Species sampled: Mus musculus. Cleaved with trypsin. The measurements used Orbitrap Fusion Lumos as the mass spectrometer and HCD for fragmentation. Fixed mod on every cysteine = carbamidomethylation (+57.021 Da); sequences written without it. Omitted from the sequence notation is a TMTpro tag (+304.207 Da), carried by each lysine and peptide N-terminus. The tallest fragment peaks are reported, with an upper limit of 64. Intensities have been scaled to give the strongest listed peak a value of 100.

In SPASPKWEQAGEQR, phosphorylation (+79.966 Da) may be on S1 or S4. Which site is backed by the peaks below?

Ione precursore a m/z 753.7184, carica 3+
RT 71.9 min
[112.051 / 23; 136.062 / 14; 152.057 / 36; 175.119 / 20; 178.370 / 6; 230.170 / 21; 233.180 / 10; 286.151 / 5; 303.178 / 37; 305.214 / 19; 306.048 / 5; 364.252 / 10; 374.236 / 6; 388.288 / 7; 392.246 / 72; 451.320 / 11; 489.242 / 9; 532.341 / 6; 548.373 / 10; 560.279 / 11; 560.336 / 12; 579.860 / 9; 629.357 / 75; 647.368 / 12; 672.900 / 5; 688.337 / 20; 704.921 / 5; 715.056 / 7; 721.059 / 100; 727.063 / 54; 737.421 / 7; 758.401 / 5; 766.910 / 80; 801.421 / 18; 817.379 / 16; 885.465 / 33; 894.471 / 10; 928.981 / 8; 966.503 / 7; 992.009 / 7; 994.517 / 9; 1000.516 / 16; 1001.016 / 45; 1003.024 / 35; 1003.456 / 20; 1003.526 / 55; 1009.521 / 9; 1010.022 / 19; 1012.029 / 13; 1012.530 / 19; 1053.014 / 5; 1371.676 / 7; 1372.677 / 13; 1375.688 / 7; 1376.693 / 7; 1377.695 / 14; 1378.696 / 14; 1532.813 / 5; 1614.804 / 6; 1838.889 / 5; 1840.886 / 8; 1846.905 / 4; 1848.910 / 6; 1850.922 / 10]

It sits on S4: SPAS[Phospho]PKWEQAGEQR. The assignment to S4 agrees with b1 at 392.246 and b3 at 560.336, while the assignment to S1 does not.

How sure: confident, 99%
Ions assigned: {"175.119": "y1 +R", "303.178": "y2 +Q", "489.242": "y4 +GE", "560.279": "y5 +A", "688.337": "y6 +Q", "817.379": "y7 +E", "1003.456": "y8 +W", "1532.813": "y10 +PK", "766.910": "y10(2+)", "392.246": "b1 +S", "560.336": "b3 +PA", "286.151": "y2-17", "758.401": "y10-17(2+)", "801.421": "y11-98(2+)", "885.465": "y13-98(2+)", "629.357": "b4-98", "579.860": "b6-98(2+)", "672.900": "b7-98(2+)", "737.421": "b8-98(2+)", "364.252": "a1", "532.341": "a3", "721.059": "precursor-98(3+)", "305.214": "tag ion"}